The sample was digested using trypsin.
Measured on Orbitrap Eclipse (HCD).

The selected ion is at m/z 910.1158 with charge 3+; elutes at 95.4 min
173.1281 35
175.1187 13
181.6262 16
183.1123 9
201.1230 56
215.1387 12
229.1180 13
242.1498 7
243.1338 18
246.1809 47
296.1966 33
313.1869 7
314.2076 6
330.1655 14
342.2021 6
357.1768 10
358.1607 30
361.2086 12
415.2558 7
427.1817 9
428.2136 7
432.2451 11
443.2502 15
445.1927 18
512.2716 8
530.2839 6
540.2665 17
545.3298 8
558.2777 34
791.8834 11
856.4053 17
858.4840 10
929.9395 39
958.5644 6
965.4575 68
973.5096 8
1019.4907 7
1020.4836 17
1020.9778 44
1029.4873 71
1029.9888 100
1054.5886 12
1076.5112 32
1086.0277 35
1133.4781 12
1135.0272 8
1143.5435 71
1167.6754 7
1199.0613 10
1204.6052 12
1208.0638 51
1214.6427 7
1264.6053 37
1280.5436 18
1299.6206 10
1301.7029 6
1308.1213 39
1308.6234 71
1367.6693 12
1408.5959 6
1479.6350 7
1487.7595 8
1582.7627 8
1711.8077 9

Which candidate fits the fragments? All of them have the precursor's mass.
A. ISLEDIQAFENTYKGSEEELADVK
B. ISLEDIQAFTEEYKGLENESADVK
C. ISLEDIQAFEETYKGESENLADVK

The answer is ISLEDIQAFENTYKGSEEELADVK, option A. b and y ions matched to peaks: 24 for A, 17 for B and 20 for C.

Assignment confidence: 99%
Peaks accounted for:
246.1809,y_2
361.2086,y_3
432.2451,y_4
545.3298,y_5
1019.4907,y_9
1076.5112,y_10
1204.6052,y_11
1367.6693,y_12
1582.7627,y_14
791.8834,y_14^2
1711.8077,y_15
856.4053,y_15^2
929.9395,y_16^2
965.4575,y_17^2
1029.4873,y_18^2
1086.0277,y_19^2
1143.5435,y_20^2
1208.0638,y_21^2
1264.6053,y_22^2
1308.1213,y_23^2
201.1230,b_2
314.2076,b_3
443.2502,b_4
558.2777,b_5
1020.4836,y_18-18^2
1020.9778,y_18-17^2
1135.0272,y_20-17^2
1199.0613,y_21-18^2
1299.6206,y_23-17^2
183.1123,b_2-18
296.1966,b_3-18
540.2665,b_5-18
173.1281,a_2
415.2558,a_4
530.2839,a_5
215.1387,LE-28 internal
242.1498,IQ internal
243.1338,LE internal
313.1869,IQA internal
330.1655,SLE internal
357.1768,DIQ internal
358.1607,LED internal
428.2136,DIQA internal
445.1927,SLED internal
1029.9888,y_18^2 13C
1308.6234,y_23^2 13C
Likely co-fragmented peptide: VELAQFWDQC(+57.02)FYSK, charge 2, m/z 910.92; its peaks: b_2 229.1180, b_3 342.2021, y_8 1133.4781, y_9 1280.5436, y_10 1408.5959, y_11 1479.6350